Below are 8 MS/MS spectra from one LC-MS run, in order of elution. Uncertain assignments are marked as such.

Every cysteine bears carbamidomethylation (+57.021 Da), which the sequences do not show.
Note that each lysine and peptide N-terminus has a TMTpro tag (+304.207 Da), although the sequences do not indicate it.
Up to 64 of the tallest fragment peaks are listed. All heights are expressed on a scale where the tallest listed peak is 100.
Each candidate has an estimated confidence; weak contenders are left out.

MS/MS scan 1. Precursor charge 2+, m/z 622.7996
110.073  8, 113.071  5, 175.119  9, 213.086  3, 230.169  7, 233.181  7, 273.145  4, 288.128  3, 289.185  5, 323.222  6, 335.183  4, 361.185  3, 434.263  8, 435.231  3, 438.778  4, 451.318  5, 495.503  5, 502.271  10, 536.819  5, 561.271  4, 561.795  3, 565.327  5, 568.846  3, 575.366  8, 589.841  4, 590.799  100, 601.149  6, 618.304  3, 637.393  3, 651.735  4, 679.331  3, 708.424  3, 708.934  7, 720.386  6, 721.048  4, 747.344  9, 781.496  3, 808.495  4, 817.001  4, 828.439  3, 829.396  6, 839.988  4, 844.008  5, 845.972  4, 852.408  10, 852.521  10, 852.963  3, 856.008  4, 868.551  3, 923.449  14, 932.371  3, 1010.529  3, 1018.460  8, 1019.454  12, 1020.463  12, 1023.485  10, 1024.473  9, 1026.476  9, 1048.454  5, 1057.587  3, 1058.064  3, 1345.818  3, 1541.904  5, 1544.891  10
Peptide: EETGMAM(ox)R
Assignment confidence: 0.90
Calculated mass: 1243.5861 Da; Share of listed intensity explained: 34%; Residues the ladder does not order: E2-M5
Interpreted peaks:
* 590.80 = precursor-CH4SO^2+
* 923.45 = b6
* 852.41 = b5
* 175.12 = y1
* 747.34 = y7-CH4SO
* 434.26 = b1
* 618.30 = y6-CH4SO

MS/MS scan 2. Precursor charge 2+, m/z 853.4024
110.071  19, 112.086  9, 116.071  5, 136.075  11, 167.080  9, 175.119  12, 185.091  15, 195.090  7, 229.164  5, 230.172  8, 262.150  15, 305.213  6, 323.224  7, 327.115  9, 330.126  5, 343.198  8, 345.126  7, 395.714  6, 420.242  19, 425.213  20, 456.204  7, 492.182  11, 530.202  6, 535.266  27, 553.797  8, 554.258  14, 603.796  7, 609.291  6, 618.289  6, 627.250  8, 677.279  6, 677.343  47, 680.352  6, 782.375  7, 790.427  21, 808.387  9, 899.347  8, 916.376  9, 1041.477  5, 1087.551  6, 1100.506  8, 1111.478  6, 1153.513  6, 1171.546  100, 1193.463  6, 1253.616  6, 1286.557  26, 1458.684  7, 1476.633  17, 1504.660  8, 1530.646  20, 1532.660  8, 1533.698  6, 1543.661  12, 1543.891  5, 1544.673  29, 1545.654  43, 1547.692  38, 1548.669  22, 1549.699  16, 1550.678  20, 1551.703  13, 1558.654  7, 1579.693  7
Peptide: DDAAICTTEYSR
Assignment confidence: 0.99
Calculated mass: 1704.7950 Da; Share of listed intensity explained: 41%; Residues the ladder does not order: C6-T8
Interpreted peaks:
* 1171.55 = y10
* 677.34 = b4
* 535.27 = b2
* 1286.56 = y11
* 790.43 = b5
* 425.21 = y3
* 420.24 = b1
* 262.15 = y2
* 554.26 = y4
* 175.12 = y1
* 136.08 = immonium Y
* 916.38 = y7
* 112.09 = immonium R-NH3
* 1100.51 = y9
* 899.35 = y7-NH3
* 305.21 = intact tag
* 1153.51 = y10-H2O

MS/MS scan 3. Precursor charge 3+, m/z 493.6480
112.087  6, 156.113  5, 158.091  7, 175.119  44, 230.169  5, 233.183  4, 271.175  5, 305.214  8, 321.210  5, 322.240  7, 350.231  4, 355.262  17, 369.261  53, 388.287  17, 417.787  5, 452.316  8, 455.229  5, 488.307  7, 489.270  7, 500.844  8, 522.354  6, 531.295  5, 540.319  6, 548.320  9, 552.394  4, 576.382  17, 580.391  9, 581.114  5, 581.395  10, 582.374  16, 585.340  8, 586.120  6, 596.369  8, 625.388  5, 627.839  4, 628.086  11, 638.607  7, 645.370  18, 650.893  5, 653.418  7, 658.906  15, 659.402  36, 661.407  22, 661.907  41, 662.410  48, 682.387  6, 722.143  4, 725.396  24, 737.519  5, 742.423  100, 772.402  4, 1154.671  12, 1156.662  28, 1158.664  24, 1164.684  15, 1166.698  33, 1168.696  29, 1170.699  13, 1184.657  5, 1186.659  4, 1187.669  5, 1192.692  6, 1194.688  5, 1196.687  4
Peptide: KPPPYLR
Assignment confidence: 0.98
Calculated mass: 1477.9266 Da; Share of listed intensity explained: 34%; Residues the ladder does not order: P4-Y5
Interpreted peaks:
* 742.42 = y6
* 369.26 = b1^2+
* 175.12 = y1
* 725.40 = y6-NH3
* 645.37 = y5
* 548.32 = y4
* 305.21 = intact tag
* 596.37 = b5^2+
* 158.09 = y1-NH3
* 112.09 = immonium R-NH3
* 417.79 = b2^2+
* 737.52 = b1
* 271.18 = y2-NH3
* 455.23 = int. PPPY
* 531.30 = y4-NH3

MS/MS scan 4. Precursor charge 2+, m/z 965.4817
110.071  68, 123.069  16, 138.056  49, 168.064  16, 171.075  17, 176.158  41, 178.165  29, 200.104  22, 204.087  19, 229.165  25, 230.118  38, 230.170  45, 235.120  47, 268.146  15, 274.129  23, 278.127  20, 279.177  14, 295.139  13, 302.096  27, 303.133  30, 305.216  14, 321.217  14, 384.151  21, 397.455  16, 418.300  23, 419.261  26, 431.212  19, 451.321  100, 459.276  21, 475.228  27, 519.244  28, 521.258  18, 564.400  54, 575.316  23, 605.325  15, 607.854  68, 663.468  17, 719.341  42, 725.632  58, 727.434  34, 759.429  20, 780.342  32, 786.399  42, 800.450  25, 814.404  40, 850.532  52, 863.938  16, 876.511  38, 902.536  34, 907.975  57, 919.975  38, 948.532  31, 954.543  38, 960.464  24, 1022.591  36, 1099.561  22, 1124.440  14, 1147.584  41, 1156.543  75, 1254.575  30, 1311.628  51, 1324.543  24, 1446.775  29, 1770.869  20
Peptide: NAEPDEQDFEK
Assignment confidence: 0.90
Calculated mass: 1928.9613 Da; Share of listed intensity explained: 13%; Residues the ladder does not order: A2-E3, P4-D5, Q7-D8, F9-E10
Interpreted peaks:
* 451.32 = y1
* 1311.63 = y8
* 727.43 = y3
* 419.26 = b1
* 960.46 = b6
* 1099.56 = y6
* 305.22 = intact tag

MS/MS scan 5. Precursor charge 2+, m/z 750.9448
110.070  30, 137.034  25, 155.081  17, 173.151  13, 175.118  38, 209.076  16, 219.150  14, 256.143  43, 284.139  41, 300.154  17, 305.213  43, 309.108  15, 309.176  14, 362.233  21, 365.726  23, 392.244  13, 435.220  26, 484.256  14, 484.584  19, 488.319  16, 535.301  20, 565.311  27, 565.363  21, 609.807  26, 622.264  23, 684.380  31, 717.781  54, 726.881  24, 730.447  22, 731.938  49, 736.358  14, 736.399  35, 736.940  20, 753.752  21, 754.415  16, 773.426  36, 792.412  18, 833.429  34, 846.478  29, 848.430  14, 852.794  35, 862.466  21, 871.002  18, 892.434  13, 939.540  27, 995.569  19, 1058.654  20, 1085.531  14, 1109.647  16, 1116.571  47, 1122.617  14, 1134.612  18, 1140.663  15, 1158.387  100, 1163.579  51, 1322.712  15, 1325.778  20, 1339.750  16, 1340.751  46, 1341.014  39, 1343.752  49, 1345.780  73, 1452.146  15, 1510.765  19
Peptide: SGLPAPWISLR
Assignment confidence: 0.90
Calculated mass: 1499.8785 Da; Share of listed intensity explained: 12%; Residues the ladder does not order: G2-L3, P4-A5, P6-W7, I8-L10
Interpreted peaks:
* 305.21 = intact tag
* 175.12 = y1
* 939.54 = y8
* 730.45 = b5
* 995.57 = b7-H2O
* 754.42 = y6-NH3
* 1109.65 = y10
* 488.32 = y4
* 392.24 = b1

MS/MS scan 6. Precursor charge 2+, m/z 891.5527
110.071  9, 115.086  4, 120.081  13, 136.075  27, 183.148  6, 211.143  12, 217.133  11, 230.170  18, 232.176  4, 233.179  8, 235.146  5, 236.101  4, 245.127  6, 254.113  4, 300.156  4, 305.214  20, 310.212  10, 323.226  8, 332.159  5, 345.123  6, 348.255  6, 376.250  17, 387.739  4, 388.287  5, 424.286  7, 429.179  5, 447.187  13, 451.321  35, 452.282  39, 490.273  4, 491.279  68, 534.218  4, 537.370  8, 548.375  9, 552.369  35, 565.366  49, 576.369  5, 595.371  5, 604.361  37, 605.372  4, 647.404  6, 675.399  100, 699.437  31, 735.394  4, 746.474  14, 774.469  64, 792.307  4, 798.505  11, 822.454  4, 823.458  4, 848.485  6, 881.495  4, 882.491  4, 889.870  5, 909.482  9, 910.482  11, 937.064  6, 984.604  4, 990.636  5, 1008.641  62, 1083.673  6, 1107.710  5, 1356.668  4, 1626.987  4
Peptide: ADIAVPLVFTK
Assignment confidence: 0.99
Calculated mass: 1781.0948 Da; Share of listed intensity explained: 63%; Residues the ladder does not order: P6-L7
Interpreted peaks:
* 675.40 = b4
* 491.28 = b2
* 774.47 = b5
* 1008.64 = y6
* 604.36 = b3
* 451.32 = y1
* 552.37 = y2
* 699.44 = y3
* 305.21 = intact tag
* 376.25 = b1
* 746.47 = a5
* 120.08 = immonium F
* 211.14 = int. PL
* 798.51 = y4
* 310.21 = int. VPL
* 1083.67 = b8
* 183.15 = int. PL-CO
* 348.26 = a1
* 647.40 = a4
* 990.64 = y6-H2O
* 576.37 = a3
* 1107.71 = y7
* 984.60 = b7
* 300.16 = int. DIA

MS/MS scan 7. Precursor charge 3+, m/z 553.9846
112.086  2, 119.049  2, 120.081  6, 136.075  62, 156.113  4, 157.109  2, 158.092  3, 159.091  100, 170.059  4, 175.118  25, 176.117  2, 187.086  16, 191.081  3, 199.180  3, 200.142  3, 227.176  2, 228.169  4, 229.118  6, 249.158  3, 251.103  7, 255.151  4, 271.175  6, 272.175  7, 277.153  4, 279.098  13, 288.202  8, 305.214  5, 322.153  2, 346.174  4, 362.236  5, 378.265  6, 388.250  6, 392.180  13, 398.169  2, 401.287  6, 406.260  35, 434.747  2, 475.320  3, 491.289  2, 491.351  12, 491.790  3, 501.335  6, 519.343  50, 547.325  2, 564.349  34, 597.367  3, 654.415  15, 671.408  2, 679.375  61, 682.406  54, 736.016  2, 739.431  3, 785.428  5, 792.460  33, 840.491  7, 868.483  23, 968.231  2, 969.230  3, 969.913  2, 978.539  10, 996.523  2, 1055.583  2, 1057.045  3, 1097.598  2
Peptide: TIYWIDYIIR
Assignment confidence: 0.99
Calculated mass: 1658.9357 Da; Share of listed intensity explained: 84%; Residues the ladder does not order: none
Interpreted peaks:
* 159.09 = immonium W
* 136.08 = immonium Y
* 679.38 = y5
* 682.41 = b3
* 519.34 = b2
* 406.26 = b1
* 564.35 = y4
* 792.46 = y6
* 175.12 = y1
* 868.48 = b4
* 654.42 = a3
* 392.18 = int. IDY
* 279.10 = int. DY
* 491.35 = a2
* 978.54 = y7
* 288.20 = y2
* 840.49 = a4
* 251.10 = int. DY-CO
* 501.34 = b2-H2O
* 378.27 = a1
* 229.12 = int. ID
* 401.29 = y3
* 271.18 = y2-NH3
* 305.21 = intact tag
* 277.15 = int. IY
* 158.09 = y1-NH3
* 199.18 = int. II-CO
* 249.16 = int. IY-CO
* 112.09 = immonium R-NH3
* 157.11 = y1-H2O
* 227.18 = int. II
* 547.33 = y4-NH3

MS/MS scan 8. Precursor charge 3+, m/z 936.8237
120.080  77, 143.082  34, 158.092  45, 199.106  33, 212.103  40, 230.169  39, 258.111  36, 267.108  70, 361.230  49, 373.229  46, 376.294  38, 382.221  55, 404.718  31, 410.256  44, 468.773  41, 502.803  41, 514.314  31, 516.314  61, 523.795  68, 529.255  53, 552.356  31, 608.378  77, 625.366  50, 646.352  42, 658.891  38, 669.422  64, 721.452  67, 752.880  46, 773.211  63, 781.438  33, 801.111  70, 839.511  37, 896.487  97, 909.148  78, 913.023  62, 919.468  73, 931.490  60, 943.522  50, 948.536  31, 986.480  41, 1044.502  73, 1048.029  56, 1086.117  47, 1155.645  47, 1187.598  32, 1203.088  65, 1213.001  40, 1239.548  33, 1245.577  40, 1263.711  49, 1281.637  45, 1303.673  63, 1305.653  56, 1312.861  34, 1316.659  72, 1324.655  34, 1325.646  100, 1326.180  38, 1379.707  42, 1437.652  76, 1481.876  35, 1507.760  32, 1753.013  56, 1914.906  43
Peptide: VFGLNTLMEIVTEAGPGSGEGNRR
Assignment confidence: 0.60
Interpreted peaks:
* 120.08 = immonium F
* 1044.50 = y20^2+
* 721.45 = b4
* 1203.09 = y23^2+
* 529.26 = y11^2+
* 158.09 = y1-NH3
* 986.48 = y10

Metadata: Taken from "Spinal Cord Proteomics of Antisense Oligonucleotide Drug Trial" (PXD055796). Species of origin: Homo sapiens. Protein digestion was performed with trypsin. Data were collected with HCD fragmentation on Orbitrap Astral.